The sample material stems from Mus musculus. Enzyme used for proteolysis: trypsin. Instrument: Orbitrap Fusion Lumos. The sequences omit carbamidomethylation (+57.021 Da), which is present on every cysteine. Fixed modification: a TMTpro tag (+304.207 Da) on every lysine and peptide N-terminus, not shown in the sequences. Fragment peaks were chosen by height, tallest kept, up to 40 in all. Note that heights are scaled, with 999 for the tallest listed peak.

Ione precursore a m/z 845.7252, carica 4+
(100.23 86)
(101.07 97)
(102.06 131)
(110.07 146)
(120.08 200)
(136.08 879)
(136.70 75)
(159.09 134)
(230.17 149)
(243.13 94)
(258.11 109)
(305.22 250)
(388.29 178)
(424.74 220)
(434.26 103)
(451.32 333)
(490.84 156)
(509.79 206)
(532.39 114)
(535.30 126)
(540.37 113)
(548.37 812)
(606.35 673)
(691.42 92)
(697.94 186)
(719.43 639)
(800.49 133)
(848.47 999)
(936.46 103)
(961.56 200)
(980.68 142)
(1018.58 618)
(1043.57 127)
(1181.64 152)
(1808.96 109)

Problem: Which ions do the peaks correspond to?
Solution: y1 +K at 451.32 | y2 +P at 548.37 | y3 +K at 980.68 | y3^2+ at 490.84 | y4^2+ +V at 540.37 | y6^2+ +EW at 697.94 | y12^2+ at 1043.57 | b1 +E at 434.26 | b2 +T at 535.30 | b3 +A at 606.35 | b4 +I at 719.43 | b5 +E at 848.47 | b6 +L at 961.56 | b7 +G at 1018.58 | b8 +Y at 1181.64 | IE internal at 243.13 | EQ internal at 258.11 | imm. Q at 101.07 | imm. E at 102.06 | imm. F at 120.08 | imm. Y at 136.08 | imm. W at 159.09 | intact tag at 305.22

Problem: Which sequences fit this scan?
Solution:
* ETAIELGYLTAEQFDEWVKPK | confident

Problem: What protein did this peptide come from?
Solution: Fumarate hydratase, mitochondrial (Fh, P97807), residues 481 to 501 (shared; other genes: 1).